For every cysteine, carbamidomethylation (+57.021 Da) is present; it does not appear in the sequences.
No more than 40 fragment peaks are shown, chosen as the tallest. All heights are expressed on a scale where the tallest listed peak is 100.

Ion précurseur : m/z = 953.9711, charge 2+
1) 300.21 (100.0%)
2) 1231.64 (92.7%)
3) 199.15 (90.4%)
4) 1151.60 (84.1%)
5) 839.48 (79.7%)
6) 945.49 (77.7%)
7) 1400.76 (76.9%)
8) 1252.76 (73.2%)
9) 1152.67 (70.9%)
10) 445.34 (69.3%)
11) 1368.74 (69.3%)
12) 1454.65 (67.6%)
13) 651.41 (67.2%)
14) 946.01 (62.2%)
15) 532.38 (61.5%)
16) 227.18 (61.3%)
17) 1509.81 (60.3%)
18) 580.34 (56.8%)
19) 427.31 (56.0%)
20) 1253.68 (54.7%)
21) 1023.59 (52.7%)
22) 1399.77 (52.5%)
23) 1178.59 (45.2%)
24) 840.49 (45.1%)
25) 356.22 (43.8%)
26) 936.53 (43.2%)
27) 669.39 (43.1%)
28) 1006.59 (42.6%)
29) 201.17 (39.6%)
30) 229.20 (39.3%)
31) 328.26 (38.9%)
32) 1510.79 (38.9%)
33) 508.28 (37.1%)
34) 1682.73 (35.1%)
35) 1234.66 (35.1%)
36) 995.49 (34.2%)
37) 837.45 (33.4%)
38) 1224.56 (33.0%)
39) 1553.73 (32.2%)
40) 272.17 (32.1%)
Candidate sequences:
1) SGSFEFTGAALGLHSPNSK 0.99
Modifications: none
Formula: C84H127N23O28
Mass error: +2.9 ppm
Species: Nitrosopumilus maritimus
Peak labels: [(445.34, "y4"), (508.28, "b5"), (532.38, "y5"), (669.39, "y6"), (837.45, "b17++"), (839.48, "y8"), (840.49, "y8 isotope"), (1023.59, "y10"), (1151.60, "y12"), (1152.67, "y12 isotope"), (1252.76, "y13"), (1253.68, "y13 isotope"), (1399.77, "y14")]

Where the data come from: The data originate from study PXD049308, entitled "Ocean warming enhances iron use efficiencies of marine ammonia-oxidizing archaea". Sample species: Nitrosopumilus maritimus SCM1. Sample conditions: strain: SCM1; material: whole cells; medium: trace metal clean medium with 1 mM ammonia. The enzyme used for digestion was trypsin. Tandem mass spectra were obtained on Orbitrap Fusion. The fragment scans are low resolution (about ±0.5 m/z).